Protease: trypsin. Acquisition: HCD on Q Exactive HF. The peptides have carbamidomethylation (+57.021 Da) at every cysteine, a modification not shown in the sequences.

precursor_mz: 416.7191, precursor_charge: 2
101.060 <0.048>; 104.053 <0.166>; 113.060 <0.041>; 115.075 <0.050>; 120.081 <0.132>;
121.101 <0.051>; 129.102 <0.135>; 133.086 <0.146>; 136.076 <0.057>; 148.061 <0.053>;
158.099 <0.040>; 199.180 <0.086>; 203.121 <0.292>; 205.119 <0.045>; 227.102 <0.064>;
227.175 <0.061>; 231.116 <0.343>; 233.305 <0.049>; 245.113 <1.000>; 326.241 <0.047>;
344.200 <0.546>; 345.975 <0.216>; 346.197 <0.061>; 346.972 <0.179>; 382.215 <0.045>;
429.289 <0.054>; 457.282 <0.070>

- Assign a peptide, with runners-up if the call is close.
  MVLIMPE 95%

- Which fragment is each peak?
  104.053 [immonium M], 148.061 [y1], 199.180 [internal LI-CO], 203.121 [a2], 227.102 [y2-H2O], 227.175 [internal LI], 231.116 [b2], 245.113 [y2], 326.241 [internal VLI], 344.200 [b3], 429.289 [a4], 457.282 [b4]

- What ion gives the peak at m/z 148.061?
  m/z: 148.061 | Ion: y1 | Description: the last residue (E), charge 1+